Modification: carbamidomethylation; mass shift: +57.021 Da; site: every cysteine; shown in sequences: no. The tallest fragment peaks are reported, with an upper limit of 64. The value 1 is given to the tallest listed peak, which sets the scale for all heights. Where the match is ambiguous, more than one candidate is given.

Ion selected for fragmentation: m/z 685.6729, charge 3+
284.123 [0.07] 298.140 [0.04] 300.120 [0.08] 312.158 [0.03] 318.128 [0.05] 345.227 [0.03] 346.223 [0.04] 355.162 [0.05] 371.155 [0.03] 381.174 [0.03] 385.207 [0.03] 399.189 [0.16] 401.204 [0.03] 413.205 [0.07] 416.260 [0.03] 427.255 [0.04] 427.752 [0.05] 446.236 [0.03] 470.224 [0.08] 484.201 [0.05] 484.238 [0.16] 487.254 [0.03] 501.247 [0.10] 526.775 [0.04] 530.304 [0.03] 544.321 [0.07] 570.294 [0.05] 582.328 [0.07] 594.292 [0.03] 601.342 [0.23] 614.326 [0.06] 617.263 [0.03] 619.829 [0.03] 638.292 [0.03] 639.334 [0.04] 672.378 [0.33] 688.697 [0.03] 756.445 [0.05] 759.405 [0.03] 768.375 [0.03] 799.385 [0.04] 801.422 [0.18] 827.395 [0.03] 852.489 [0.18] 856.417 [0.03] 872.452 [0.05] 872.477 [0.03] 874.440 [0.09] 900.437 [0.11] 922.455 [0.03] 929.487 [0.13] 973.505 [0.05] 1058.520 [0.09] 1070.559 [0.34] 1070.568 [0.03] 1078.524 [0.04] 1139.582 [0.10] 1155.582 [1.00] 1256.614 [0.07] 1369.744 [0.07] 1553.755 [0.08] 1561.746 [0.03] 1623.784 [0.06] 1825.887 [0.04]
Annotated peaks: y3 = 345.227 | y4 = 416.260 | y5 = 544.321 | y6 = 601.342 | y7 = 672.378 | y8 = 801.422 | y9 = 872.452 | y10 = 929.487 | y11 = 1058.520 | y12 = 1155.582 | y13 = 1256.614 | y16 = 1553.755 | b3 = 318.128 | b8 = 799.385 | b9 = 900.437 | y16-H2O++ = 768.375 | b3-H2O = 300.120 | b4-H2O = 413.205 | b5-H2O = 484.238 | internal-PEG = 284.123 | internal-APE = 298.140 | internal-PEGA = 355.162 | internal-PEAT = 399.189 | internal-DTIA = 401.204 | internal-PEGAE = 484.201
Sequence: TDTIAPEATPEGAEAGQAGIR
How sure: 99%
PTMs: none
Molecular formula: C85H139N25O34
Calculated mass: 2053.9916 Da
Matched intensity: 59%
Cleavages seen: 13 of 20
Protein: Protein-export protein SecB (secB, B8GW20)
Neutral mass: 2053.997 Da

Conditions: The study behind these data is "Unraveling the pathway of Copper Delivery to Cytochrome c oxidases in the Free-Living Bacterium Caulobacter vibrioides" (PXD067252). Sample organism: Caulobacter vibrioides NA1000. The study examines how Caulobacter vibrioides delivers copper to its aa3-type and cbb3-type cytochrome c oxidases, including the roles of the FixI ATPase, the PccA chaperone, CtaG and the outer membrane receptor TccA. Label-free proteomics compared whole-cell proteomes of wild type and Cu-trafficking or oxidase mutants, and of cells grown aerobically or microaerobically in PYE medium. Recorded for this sample: strain: NA1000; material: whole cells. The peptides result from digestion with trypsin. The instrument was timsTOF Pro.